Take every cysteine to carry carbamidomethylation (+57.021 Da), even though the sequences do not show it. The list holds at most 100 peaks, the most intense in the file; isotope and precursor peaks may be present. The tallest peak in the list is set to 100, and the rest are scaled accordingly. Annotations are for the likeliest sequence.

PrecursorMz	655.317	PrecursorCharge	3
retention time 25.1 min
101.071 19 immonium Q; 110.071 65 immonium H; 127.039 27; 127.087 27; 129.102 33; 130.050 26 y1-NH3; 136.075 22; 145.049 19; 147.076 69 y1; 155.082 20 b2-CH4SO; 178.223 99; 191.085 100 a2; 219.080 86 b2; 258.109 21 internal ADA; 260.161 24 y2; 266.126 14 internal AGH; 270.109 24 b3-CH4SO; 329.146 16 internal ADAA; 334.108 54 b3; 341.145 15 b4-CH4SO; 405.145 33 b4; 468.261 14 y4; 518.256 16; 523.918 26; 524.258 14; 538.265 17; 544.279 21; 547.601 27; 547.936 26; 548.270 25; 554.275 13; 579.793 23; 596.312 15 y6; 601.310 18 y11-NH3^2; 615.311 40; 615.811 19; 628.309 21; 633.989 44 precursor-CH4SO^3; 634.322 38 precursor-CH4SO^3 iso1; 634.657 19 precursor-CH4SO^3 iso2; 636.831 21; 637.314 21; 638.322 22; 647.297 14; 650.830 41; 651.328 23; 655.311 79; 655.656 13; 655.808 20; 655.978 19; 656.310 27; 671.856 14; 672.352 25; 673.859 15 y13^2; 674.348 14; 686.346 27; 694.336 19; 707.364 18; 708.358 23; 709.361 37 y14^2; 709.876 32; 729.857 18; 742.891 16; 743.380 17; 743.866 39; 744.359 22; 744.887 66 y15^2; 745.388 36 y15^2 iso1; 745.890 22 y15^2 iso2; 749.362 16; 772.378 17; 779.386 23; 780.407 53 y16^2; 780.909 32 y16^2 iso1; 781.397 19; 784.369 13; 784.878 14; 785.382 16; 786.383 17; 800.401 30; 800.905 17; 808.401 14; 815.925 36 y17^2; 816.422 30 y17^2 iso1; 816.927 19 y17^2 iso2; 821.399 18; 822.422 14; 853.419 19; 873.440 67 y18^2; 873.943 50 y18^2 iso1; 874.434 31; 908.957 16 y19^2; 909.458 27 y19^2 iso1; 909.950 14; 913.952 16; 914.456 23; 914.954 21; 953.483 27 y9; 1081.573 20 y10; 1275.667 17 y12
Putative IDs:
  M[Oxidation]ADAAAAAGHKTQQAGHAIQ, probability 0.99
Modifications: oxidation on M1; Molecular formula: C80H130N28O28S; Share of listed intensity explained: 47%; Bonds covered: 14 of 19; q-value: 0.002; Residues whose order the peaks leave open: G9-H10, T12-Q14, A15-G16, H17-A18

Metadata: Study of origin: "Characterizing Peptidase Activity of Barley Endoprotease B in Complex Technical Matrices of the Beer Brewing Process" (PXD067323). The study's record names Hordeum vulgare subsp. vulgare and Komagataella phaffii. There was no protease digestion in this experiment. Precursors were fragmented using HCD; instrument: Orbitrap Fusion Lumos.